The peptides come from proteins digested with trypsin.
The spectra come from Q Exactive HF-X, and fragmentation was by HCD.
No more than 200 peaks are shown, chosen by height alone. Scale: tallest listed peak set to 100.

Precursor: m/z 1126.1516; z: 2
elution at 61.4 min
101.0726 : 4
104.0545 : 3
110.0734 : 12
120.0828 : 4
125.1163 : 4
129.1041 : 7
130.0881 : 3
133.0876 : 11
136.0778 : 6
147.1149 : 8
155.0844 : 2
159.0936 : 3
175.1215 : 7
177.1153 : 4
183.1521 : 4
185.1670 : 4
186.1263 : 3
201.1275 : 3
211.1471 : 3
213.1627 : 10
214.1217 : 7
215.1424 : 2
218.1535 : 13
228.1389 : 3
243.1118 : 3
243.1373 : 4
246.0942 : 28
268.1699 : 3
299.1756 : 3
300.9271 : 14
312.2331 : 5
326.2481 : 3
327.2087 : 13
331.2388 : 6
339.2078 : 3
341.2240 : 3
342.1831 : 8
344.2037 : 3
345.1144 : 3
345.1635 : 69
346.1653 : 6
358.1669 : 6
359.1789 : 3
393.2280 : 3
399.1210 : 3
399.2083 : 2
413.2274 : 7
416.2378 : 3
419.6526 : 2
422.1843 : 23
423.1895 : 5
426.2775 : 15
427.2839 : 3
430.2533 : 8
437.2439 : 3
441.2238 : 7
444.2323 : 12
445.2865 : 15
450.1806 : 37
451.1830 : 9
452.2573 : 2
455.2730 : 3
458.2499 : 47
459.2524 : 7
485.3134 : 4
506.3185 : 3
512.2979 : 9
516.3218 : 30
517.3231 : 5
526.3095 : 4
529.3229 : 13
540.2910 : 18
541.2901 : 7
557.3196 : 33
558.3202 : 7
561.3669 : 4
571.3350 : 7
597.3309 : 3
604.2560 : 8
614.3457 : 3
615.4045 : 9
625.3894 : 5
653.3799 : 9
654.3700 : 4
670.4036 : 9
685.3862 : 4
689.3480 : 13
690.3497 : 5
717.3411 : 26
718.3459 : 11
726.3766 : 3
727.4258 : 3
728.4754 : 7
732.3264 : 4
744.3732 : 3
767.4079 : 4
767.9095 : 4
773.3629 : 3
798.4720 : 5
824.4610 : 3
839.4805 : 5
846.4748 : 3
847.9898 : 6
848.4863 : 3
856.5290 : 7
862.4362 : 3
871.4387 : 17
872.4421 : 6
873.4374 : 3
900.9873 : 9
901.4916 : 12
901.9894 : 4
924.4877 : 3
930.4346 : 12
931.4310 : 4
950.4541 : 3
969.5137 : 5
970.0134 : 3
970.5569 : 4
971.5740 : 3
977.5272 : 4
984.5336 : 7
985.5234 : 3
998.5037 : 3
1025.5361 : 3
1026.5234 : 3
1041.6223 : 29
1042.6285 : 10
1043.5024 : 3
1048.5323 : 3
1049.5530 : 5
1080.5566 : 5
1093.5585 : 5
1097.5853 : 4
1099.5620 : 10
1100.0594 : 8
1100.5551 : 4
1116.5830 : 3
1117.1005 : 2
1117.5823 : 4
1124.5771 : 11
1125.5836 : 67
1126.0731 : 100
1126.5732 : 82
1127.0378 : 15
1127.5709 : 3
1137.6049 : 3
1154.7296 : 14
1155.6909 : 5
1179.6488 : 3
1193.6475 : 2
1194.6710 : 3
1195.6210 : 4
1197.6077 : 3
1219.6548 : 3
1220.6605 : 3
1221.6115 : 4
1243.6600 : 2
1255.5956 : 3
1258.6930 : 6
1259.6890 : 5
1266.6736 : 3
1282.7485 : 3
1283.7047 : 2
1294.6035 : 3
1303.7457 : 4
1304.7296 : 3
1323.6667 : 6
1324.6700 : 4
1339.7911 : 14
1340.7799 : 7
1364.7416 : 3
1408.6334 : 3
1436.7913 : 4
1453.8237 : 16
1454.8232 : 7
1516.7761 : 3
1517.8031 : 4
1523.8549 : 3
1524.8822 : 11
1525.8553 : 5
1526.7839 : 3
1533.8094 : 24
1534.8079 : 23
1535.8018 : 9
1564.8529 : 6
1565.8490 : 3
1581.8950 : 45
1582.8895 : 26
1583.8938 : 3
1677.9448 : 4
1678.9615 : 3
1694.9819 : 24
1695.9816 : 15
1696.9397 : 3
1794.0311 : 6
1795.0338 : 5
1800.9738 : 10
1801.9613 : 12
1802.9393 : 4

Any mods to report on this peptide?
No, none to report.

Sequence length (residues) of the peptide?
It has 22 residues.

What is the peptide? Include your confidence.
{"MNVLVIGANGQIGQQLVANIAK": "98%"}

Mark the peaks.
101.07 is Imm-Q, 104.05 is Imm-M, 129.10 is y1-H2O+, 130.09 is y1-NH3+, 147.11 is y1+, 185.17 is int VL-CO, 186.13 is int NV-CO, 201.13 is y2-NH3+, 213.16 is int VL, 214.12 is int NV, 218.15 is y2+, 228.14 is int NI, 243.11 is int GAN, 246.09 is b2+, 299.18 is int GQI, 312.23 is int VLV, 326.25 is int LVI, 327.21 is int NVL, 331.24 is y3+, 341.22 is int QLV, 345.16 is b3+, 346.17 is b3+ isotope, 426.28 is int NVLV, 427.28 is int NVLV isotope, 430.25 is a4+, 441.22 is b4-NH3+, 445.29 is y4+, 458.25 is b4+, 459.25 is b4+ isotope, 516.32 is y5+, 517.32 is y5+ isotope, 529.32 is a5+, 540.29 is b5-NH3+, 541.29 is b5-NH3+ isotope, 557.32 is b5+, 558.32 is b5+ isotope, 653.38 is b6-NH3+, 670.40 is b6+, 727.43 is b7+, 728.48 is y7+, 798.47 is b8+, 839.48 is y17-NH3++, 847.99 is y17++, 848.49 is y17++ isotope, 856.53 is y8+, 1041.62 is y10+, 1042.63 is y10+ isotope, 1080.56 is b11-NH3+, 1097.59 is b11+, 1193.65 is b12-NH3+, 1282.75 is y12+, 1339.79 is y13+, 1436.79 is y14-NH3+, 1453.82 is y14+, 1454.82 is y14+ isotope, 1524.88 is y15+, 1564.85 is y16-NH3+, 1565.85 is y16-NH3+ isotope, 1581.90 is y16+, 1582.89 is y16+ isotope, 1583.89 is y16+ 2nd isotope, 1677.94 is y17-NH3+, 1678.96 is y17-NH3+ isotope, 1694.98 is y17+, 1695.98 is y17+ isotope, 1794.03 is y18+, 1795.03 is y18+ isotope

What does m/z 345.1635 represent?
m/z 345.1635 corresponds to b3+, i.e. the first 3 residues (MNV), charge 1+.